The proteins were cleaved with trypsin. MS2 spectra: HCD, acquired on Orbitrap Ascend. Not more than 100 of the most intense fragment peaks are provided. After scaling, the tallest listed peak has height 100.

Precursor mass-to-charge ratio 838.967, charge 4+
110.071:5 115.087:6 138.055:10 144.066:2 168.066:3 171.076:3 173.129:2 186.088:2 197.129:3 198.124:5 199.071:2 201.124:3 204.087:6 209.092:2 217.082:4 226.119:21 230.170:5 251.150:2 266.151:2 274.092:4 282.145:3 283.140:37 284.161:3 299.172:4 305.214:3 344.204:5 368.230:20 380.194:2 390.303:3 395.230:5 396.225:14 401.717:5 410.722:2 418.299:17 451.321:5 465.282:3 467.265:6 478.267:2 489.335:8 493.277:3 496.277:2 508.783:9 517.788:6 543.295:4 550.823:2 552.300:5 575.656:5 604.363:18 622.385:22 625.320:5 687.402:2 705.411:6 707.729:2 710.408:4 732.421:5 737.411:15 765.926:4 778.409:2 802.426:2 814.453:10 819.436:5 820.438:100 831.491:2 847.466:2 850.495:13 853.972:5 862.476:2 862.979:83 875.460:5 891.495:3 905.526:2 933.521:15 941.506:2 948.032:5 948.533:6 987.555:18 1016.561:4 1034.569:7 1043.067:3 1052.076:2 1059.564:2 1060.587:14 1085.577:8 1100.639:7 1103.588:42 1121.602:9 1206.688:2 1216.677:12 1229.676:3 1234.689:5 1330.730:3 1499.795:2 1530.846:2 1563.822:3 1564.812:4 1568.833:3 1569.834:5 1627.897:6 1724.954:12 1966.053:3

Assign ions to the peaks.
y13^2 (862.979), b8-NH3 (1103.588), internal-PQG (283.140), y3 (622.385), internal-PQ (226.119), b3 (604.363), y6 (987.555), b1 (418.299), y4 (737.411), y17^2 (1060.587), internal-IPQG (396.225), y5 (850.495), b9-NH3 (1216.677), y13 (1724.954), y12^2 (814.453), b2 (489.335), y7 (1100.639), y15^2 iso1 (948.533), b4 (705.411), y12 (1627.897), y13-H2O^2 (853.972), y13^3 (575.656), y1 (451.321), imm H (110.071), y15^2 (948.032), internal-PQ-CO (198.124), internal-LPPS (395.230), internal-PPSLTE (625.320), b7-NH3 (1016.561), internal-QGL (299.172), internal-DT (217.082), y11^2 (765.926), a1 (390.303), tag ion (305.214), internal-PPS (282.145), internal-SI (201.124), y8 (1229.676), internal-ELHL (493.277), b5-NH3 (802.426), internal-QG (186.088), internal-LH (251.150), internal-ELH (380.194), internal-DT-H2O (199.071), internal-PPSLT (496.277), y11 (1530.846), y17-NH3^2 (1052.076), b4-H2O (687.402), y7^2 (550.823), internal-SI-CO (173.129)

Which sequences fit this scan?
(tmtpro)-IADTNITSIPQGLPPSLTELHLDGNK(tmtpro)
P(correct): 0.90